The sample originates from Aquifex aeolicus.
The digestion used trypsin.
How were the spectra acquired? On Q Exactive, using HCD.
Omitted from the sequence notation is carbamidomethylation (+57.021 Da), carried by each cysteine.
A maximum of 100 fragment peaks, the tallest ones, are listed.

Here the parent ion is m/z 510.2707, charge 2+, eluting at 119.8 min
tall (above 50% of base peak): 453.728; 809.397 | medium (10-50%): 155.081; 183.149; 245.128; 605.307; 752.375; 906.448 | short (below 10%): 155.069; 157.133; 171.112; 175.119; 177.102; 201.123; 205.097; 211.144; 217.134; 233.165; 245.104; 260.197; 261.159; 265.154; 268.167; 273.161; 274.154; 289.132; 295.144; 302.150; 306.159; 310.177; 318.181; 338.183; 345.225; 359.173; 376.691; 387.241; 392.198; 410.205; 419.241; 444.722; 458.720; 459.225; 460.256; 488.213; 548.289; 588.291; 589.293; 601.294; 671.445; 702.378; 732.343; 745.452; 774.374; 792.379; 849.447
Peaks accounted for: 155.081 (internal-PG) | 175.119 (y(1)+) | 177.102 (internal-GF-CO) | 183.149 (a(2)+) | 205.097 (internal-GF) | 211.144 (b(2)+) | 268.167 (b(3)+) | 289.132 (y(2)-NH3+) | 302.150 (internal-PGF) | 306.159 (y(2)+) | 359.173 (internal-PGFG) | 376.691 (y(6)++) | 419.241 (y(3)+) | 444.722 (y(8)-H2O++) | 453.728 (y(8)++) | 488.213 (internal-PGFGE) | 548.289 (y(4)+) | 601.294 (b(6)+) | 605.307 (y(5)+) | 752.375 (y(6)+) | 809.397 (y(7)+) | 906.448 (y(8)+)
Best candidate: LPGFGELMR
ID confidence: very strong
Calculated mass: 1018.5270 Da | Matched intensity: 81% | Cleavages seen: 8 of 8 | From protein: Molybdopterin adenylyltransferase (mog, O66472) | Residues: 98-106 | Protein's organism: Aquifex aeolicus | Measured neutral mass: 1018.527 Da | Residues whose order the peaks leave open: none